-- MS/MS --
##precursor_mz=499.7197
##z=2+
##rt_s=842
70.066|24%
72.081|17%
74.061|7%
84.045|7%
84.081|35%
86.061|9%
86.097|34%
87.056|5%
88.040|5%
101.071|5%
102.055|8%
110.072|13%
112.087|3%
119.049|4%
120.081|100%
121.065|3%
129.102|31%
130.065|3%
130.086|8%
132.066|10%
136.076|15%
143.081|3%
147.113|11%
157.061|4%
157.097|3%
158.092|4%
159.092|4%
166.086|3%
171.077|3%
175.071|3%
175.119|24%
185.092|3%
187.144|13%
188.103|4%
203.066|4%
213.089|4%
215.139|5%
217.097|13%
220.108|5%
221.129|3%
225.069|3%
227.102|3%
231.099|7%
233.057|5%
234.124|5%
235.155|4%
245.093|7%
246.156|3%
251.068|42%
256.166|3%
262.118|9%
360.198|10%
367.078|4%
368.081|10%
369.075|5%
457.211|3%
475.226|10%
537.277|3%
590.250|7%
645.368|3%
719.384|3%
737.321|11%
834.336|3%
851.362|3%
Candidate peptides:
  FNFDDNAR (99%)
Modified residues: none | Elemental formula: C43H59N13O15 | Matched intensity: 34% | Neutral mass: 997.425 Da
Ion assignments: {"imm. F": 120.08, "y(1)": 175.12, "y(6)": 737.32, "y(3)": 360.20, "y(4)": 475.23, "b(2)": 262.12, "y(5)": 590.25, "b(2)-NH3": 245.09, "a(2)": 234.12, "imm. D": 88.04, "imm. N": 87.06, "y(1)-NH3": 158.09, "y(7)": 851.36, "y(7)-NH3": 834.34, "imm. R-NH3": 112.09, "y(2)": 246.16, "y(4)-H2O": 457.21}

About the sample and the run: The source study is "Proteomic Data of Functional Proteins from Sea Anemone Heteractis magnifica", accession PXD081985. The digesting enzyme was trypsin. The instrument was Q Exactive, and the fragmentation method was HCD.